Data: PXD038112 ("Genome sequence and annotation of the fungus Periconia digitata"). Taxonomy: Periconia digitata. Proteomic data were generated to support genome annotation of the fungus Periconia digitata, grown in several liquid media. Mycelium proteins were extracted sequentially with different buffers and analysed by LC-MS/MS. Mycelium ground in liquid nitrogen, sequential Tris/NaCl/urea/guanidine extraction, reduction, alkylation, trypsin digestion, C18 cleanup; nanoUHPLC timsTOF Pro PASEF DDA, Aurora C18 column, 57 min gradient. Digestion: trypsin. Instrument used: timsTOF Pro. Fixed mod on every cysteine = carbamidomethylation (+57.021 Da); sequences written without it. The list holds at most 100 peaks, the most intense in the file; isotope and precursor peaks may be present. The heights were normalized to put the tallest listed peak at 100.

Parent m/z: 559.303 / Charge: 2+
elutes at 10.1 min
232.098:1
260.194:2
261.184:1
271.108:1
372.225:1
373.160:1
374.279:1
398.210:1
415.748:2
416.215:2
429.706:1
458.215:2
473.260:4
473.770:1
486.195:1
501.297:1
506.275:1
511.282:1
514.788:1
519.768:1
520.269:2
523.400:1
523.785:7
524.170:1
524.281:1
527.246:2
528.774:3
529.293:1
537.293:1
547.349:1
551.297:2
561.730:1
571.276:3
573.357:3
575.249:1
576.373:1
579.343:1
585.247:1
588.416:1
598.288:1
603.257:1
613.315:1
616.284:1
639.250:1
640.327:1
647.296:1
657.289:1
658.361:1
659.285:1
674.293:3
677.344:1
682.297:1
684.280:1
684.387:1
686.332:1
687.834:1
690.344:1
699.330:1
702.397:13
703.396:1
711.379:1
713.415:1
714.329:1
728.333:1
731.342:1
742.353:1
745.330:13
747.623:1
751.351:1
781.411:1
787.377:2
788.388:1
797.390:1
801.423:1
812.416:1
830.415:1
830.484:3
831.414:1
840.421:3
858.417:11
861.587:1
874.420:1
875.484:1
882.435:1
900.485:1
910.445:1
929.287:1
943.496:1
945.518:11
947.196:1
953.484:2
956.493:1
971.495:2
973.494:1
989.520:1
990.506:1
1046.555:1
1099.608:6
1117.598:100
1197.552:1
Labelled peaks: y2 at 260.194; y5 at 573.357; y6 at 702.397; y7 at 830.484; y7++ at 415.748; y8 at 945.518; y8++ at 473.260; y9 at 1046.555; y9++ at 523.785; b4 at 416.215; b6 at 674.293; b7 at 745.330; b8 at 858.417; b8++ at 429.706; b9 at 971.495; y6-H2O at 684.387; b5-H2O at 527.246; b9-H2O at 953.484; a8 at 830.415; a9 at 943.496; precursor at 1117.598; y6 13C at 703.396; a8 13C at 831.414
Ranked matches: {"ATDKEEAILK": "near certain"}
Elemental formula: C48H84N12O18
Theoretical neutral mass: 1116.6027 Da
Share of listed intensity explained: 76%
Bonds covered: 9 of 9